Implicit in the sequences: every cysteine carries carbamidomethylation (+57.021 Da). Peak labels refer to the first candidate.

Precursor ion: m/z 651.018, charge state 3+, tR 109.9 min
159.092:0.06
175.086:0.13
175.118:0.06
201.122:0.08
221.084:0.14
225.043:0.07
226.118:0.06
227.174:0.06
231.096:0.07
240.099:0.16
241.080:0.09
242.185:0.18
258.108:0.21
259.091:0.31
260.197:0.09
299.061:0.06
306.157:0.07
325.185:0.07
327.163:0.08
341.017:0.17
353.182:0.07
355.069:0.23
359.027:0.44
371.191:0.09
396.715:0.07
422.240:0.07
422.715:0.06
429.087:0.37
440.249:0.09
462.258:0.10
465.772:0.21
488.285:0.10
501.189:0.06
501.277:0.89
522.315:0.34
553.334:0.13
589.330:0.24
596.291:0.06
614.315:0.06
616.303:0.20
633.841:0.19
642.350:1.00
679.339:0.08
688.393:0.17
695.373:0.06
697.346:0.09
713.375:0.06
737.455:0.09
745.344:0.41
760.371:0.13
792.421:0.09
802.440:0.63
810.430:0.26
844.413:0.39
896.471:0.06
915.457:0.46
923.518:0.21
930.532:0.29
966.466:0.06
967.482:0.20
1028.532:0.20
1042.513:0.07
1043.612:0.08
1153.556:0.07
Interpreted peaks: y4 at 501.277; y8 at 915.457; y6 at 745.344; y7 at 844.413; b8 at 810.430; b2 at 258.108; b9 at 923.518; y5 at 616.303; y9 at 1028.532; b2-H2O at 240.099; internal PAGTLL at 553.334; b8-H2O at 792.421; b7 at 697.346; b3 at 371.191; b2-NH3 at 241.080; internal PAGTL at 440.249; b7-H2O at 679.339; internal PQT at 327.163; b3-H2O at 353.182; internal PAG at 226.118; y7^2+ at 422.715; y1 at 175.118
Candidate: EQIPAGTLLLAVEDPQTR
ID confidence: 99%
Mods: none | Monoisotopic mass: 1950.0422 Da | Backbone bonds with an ion: 11 of 17 | Order not shown by the fragments: E1-Q2, P4-T7, P15-T17

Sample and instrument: The biological source of the sample is Cricetulus griseus. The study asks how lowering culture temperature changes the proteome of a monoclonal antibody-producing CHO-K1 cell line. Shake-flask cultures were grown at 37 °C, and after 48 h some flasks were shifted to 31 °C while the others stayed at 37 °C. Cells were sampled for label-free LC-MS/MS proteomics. Sample conditions: strain: CHO-K1 (monoclonal antibody producing); material: cells; medium: SFM-II; treatment: 37 °C (no shift). The digesting enzyme was trypsin. Run on Orbitrap Eclipse, fragmented with HCD.